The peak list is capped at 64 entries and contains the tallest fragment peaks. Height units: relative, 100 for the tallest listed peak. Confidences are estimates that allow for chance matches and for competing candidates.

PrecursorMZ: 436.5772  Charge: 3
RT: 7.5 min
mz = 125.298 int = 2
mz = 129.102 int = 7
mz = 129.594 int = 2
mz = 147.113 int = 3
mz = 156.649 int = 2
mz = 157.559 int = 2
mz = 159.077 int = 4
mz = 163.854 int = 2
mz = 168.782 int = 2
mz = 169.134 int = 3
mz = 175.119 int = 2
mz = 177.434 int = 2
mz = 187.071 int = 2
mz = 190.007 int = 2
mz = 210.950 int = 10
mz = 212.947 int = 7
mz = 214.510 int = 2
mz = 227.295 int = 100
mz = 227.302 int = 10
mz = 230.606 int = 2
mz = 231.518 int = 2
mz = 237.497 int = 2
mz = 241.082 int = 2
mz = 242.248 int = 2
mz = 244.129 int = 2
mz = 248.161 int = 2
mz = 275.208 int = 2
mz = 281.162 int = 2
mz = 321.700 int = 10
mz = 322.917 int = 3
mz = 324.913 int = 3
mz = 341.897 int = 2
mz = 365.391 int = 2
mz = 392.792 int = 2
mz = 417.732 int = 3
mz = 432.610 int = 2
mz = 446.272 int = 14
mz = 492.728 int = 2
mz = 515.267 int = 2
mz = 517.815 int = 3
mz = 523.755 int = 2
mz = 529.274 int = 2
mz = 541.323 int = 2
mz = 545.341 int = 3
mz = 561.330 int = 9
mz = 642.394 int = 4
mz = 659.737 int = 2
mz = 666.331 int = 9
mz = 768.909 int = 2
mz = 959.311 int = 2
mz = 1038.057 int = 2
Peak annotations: 175.119 is y1 +R; 446.272 is y4 +TVA; 545.341 is y5 +V; 642.394 is y6 +P; 321.700 is y6 2+; 517.815 is y9 2+ +VRH; 561.330 is y10 2+ +S; 187.071 is b2 +DA; 529.274 is b5 +SVR; 666.331 is b6 +H; 159.077 is a2
Sequences that fit:
  DASVRHPVTVAR, probability 0.99
Chemical formula: C55H94N20O17
Calculated mass: 1306.7106 Da
Residues whose order the peaks leave open: D1-A2, V4-R5, T9-A11

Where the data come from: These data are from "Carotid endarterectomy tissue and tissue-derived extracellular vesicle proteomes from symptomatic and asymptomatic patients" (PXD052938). Derived from Homo sapiens. The proteins had been digested by trypsin. Which instrument and fragmentation? Orbitrap Exploris 480 and HCD.